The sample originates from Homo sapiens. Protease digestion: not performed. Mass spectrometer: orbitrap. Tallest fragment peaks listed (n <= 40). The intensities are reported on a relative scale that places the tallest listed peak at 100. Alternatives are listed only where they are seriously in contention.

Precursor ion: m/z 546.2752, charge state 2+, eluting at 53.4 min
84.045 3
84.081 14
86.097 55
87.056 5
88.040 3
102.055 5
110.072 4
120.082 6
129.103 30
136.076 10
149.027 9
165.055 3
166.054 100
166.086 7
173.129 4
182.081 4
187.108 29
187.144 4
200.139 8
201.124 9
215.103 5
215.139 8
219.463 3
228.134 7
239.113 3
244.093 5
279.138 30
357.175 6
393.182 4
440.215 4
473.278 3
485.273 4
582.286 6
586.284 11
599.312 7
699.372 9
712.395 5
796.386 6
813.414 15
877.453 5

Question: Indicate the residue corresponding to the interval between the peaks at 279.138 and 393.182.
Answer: The distance between the peaks is 114.044, which fits the residue mass of asparagine (N), 114.043.

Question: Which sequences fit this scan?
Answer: DVKNEINIM[Oxidation], firm, 99%

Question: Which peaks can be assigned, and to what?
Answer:
mz,ion
84.045,Imm-E-H2O
84.081,Imm-K-NH3
86.097,Imm-L/I
87.056,Imm-N
88.040,a1
102.055,Imm-E
166.054,y1
187.108,a2
200.139,int IN-CO
215.103,b2
215.139,y2-CH4SO
228.134,int IN
244.093,int NE
279.138,y2
357.175,int NEI
393.182,y3
440.215,b4-NH3
485.273,int KNEI
586.284,b5
699.372,b6
796.386,b7-NH3
813.414,b7
877.453,y7

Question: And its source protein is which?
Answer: Myosin light chain kinase 3 (MYLK3, Q32MK0), residues 556 to 564.

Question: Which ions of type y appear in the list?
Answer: y1, y2, y3 and y7.

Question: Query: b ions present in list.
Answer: b2, b5, b6 and b7.